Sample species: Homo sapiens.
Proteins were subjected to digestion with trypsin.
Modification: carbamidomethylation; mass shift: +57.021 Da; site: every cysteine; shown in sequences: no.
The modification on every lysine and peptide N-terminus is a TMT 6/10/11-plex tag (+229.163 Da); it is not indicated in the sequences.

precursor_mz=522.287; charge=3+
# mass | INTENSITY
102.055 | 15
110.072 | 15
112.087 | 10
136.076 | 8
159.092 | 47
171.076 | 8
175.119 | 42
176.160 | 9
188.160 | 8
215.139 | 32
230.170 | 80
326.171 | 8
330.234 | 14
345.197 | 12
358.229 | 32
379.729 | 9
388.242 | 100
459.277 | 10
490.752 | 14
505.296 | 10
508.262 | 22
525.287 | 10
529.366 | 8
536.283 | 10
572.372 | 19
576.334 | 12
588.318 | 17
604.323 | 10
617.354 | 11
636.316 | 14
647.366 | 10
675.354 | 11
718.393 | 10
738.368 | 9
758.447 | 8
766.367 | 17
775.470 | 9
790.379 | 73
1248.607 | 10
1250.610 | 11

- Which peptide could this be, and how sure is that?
  QTESDWGKR (98%)

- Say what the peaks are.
  102.055	Imm-E
112.087	Imm-R-NH3
159.092	Imm-W
175.119	y1
230.170	tag ion
330.234	a1
358.229	b1
379.729	y4-NH3 2+
388.242	y4 2+
459.277	b2
572.372	y3-NH3
588.318	b3
604.323	y8 2+
675.354	b4
758.447	y4-NH3
775.470	y4
790.379	b5